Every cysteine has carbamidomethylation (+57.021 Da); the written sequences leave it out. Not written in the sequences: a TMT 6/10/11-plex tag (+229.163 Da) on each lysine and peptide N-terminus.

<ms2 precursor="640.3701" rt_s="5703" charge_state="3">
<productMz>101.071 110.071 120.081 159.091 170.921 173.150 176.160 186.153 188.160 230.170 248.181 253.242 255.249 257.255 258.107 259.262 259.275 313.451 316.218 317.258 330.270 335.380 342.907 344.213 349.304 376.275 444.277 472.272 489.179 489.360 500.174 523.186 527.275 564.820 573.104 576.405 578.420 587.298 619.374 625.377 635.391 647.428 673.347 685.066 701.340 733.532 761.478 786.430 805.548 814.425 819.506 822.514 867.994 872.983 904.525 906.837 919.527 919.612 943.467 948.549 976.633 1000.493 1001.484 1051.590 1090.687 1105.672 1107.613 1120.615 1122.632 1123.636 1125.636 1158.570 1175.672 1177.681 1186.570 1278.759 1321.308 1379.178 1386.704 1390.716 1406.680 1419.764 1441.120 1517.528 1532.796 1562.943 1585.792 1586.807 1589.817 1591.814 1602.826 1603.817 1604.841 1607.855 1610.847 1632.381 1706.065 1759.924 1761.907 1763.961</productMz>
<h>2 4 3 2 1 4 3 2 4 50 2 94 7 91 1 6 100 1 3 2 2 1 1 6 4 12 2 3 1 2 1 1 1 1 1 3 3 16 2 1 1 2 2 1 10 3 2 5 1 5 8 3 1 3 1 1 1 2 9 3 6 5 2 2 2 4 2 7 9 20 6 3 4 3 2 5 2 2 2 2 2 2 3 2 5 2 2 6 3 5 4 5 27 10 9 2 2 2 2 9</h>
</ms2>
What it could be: {"NQDNLEGWKK": "90%"}
Modifications: only the fixed ones
Molecular formula: C77[13C]12H142N19[15N]3O24
Cleavages seen: 9 of 9
Observed mass: 1918.088 Da
Fragment annotation: {"101.071": "immonium Q", "159.091": "immonium W", "230.170": "cleaved tag", "316.218": "a1", "344.213": "b1", "376.275": "y1", "444.277": "a2", "472.272": "b2", "587.298": "b3", "673.347": "a4", "701.340": "b4", "733.532": "y2", "786.430": "a5", "814.425": "b5", "919.612": "y3", "943.467": "b6", "976.633": "y4", "1000.493": "b7", "1105.672": "y5", "1158.570": "a8", "1186.570": "b8"}

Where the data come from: Sample organism: Mytilus galloprovincialis. Sample details: run type: fraction series; material: gills; mixed conditions: control, solvent control (acetone) and TDCPP 10 µg/L at 7 and 28 days; extract: high pH reversed-phase peptide fraction; fraction: fraction 5. Protein cleavage by trypsin. Spectra were acquired on LTQ Orbitrap Elite.